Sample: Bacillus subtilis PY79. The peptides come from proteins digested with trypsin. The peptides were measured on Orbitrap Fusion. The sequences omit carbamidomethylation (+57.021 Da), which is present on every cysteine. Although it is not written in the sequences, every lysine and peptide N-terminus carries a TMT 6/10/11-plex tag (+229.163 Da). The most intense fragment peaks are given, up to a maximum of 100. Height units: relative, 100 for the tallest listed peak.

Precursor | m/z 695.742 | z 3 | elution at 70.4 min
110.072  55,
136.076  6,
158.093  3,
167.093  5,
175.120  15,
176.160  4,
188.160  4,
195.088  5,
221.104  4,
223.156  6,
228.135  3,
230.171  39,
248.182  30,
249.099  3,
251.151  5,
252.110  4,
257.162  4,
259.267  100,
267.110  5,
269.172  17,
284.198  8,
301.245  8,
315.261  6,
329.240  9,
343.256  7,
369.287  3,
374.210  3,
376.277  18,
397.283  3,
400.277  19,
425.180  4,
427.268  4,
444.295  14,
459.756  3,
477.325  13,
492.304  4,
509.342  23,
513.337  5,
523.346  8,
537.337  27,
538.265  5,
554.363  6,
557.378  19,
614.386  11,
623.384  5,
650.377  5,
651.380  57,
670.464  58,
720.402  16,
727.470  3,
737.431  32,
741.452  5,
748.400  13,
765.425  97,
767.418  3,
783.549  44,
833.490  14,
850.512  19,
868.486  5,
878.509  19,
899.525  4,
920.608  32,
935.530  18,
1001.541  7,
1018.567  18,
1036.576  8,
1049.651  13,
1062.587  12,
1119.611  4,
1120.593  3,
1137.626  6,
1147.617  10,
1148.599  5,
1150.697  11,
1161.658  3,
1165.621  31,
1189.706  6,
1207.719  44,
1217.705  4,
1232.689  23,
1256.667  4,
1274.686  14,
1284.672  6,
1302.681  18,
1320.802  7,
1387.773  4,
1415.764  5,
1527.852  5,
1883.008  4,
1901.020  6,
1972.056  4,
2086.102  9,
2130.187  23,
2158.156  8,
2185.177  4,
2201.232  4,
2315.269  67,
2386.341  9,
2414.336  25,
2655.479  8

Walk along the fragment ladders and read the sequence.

The precursor's neutral mass is 2084.204 Da, given m/z 695.742 and charge 3+.

y ions: C-terminus first, starting mass water plus a proton (19.018):
y1 175.120: +156.102 = R
y 444.295: +269.175 = a gap that fits L/I + R (order open)
y 557.378: +113.083 = L/I
y 670.464: +113.086 = L/I
y 783.549: +113.085 = L/I
y 920.608: +137.059 = H
y 1049.651: +129.043 = E
y 1150.697: +101.046 = T
y 1207.719: +57.022 = G
y 1320.802: +113.083 = L/I
Gap from the last y ion to MH+: 764.41 = a gap, left open

b ions, from the N-terminus, starting at a proton (1.007):
b1 343.256: +342.249 = L/I with the terminal +229.16
b2 400.277: +57.021 = G
b3 537.337: +137.060 = H
b4 651.380: +114.043 = N
b5 765.425: +114.045 = N
b6 878.509: +113.084 = L/I
b7 935.530: +57.021 = G
b8 1036.576: +101.046 = T
b9 1165.621: +129.045 = E
b10 1302.681: +137.060 = H
b11 1415.764: +113.083 = L/I

Together the steps give LGHNNLGTEHLLL[269.175]R, with each open stretch written as its mass. Mass does not tell L from I, so L stands for either.

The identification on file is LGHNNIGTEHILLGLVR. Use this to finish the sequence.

269.175 Da is GLV, whose residues add up to 269.174.
Its calculated mass is 2084.206 Da, and the precursor gives 2084.204.

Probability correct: 99%
Fragment assignments: 110.072: immonium H; 158.093: y1-17; 167.093: GH-28 internal; 175.120: y1; 195.088: GH internal; 223.156: HI-28 internal; 228.135: NI internal; 230.171: cleaved tag; 249.099: EH-18 internal; 251.151: HI internal; 252.110: HN internal; 257.162: y2-17; 267.110: EH internal; 269.172: b3^2+; 284.198: LLG internal; 315.261: a1; 343.256: b1; 374.210: b5-18^2+; 397.283: ILLG internal; 400.277: b2; 425.180: GTEH internal; 427.268: y4-17; 444.295: y4; 459.756: b7-17^2+; 509.342: a3; 537.337: b3; 557.378: y5; 623.384: a4; 651.380: b4; 670.464: y6; 737.431: a5; 748.400: b5-17; 765.425: b5; 783.549: y7; 850.512: a6; 878.509: b6; 920.608: y8; 935.530: b7; 1018.567: b8-18; 1036.576: b8; 1049.651: y9; 1137.626: a9; 1147.617: b9-18; 1148.599: b9-17; 1150.697: y10; 1165.621: b9; 1189.706: y11-18; 1207.719: y11; 1274.686: a10; 1284.672: b10-18; 1302.681: b10; 1320.802: y12; 1387.773: a11; 1415.764: b11
Probably co-isolated: VYGTAFFK (2+, m/z 695.91): 376.277: y1; 492.304: b2; 523.346: y2; 650.377: b4; 741.452: y4; 868.486: b6; 899.525: y6; 1062.587: y7